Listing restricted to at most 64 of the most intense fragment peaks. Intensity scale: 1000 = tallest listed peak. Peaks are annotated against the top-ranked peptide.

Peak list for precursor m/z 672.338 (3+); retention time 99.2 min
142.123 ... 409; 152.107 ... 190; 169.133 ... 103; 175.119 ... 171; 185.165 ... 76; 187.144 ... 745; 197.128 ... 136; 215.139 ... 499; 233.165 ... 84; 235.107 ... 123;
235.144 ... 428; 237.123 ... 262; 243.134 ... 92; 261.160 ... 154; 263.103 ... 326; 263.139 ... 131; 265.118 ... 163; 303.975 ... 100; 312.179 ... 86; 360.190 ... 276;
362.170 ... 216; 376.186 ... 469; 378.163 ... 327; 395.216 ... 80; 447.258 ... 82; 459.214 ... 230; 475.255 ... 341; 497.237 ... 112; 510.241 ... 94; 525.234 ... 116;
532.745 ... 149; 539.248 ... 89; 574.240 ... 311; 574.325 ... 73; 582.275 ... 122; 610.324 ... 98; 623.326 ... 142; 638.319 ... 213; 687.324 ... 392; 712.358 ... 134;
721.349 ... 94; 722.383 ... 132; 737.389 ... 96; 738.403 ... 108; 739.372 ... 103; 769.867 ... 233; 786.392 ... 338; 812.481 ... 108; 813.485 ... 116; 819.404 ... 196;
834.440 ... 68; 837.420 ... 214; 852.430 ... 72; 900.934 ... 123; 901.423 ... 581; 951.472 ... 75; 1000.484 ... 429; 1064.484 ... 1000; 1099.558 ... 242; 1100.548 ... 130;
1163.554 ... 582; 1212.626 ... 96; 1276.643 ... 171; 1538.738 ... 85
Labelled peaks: {"175.119": "y1", "187.144": "a2", "197.128": "b2-H2O", "215.139": "b2", "233.165": "int FL-CO", "235.107": "int DF-CO", "235.144": "int YV-CO", "237.123": "int TY-CO", "261.160": "int FL", "263.103": "int DF", "263.139": "int YV", "265.118": "int TY", "312.179": "y2", "360.190": "b3-H2O", "362.170": "int VDF", "376.186": "int DFL", "378.163": "int YVD", "395.216": "y3-CH4SO", "459.214": "y3", "475.255": "int VDFL", "510.241": "y4-CH4SO", "525.234": "int YVDF", "532.745": "y8^2", "574.240": "y4", "582.275": "y9^2", "623.326": "y5-CH4SO", "687.324": "y5", "712.358": "y11^2", "721.349": "b6-H2O", "739.372": "b6", "769.867": "y12^2", "786.392": "y6", "819.404": "y13^2", "834.440": "b7-H2O", "837.420": "y7-CH4SO", "900.934": "y14^2", "901.423": "y7", "1000.484": "y8-CH4SO", "1064.484": "y8", "1099.558": "y9-CH4SO", "1163.554": "y9", "1276.643": "y10", "1538.738": "y12"}
Peptide: LTYVDFLVYDVLDM[Oxidation]HR
Certainty: near certain, 99%
Modified residues: oxidation on M14 | Molecular formula: C93H139N21O27S | Calculated mass: 2013.9870 Da | Intensity explained: 81% | Bonds covered: 14 of 15 | Neutral mass: 2013.992 Da

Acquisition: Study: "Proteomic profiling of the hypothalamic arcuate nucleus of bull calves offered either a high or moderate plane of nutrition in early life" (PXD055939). Sample organism: Bos taurus. Enzyme: trypsin. Mass spectrometer: Q Exactive HF. Fragmentation method: HCD.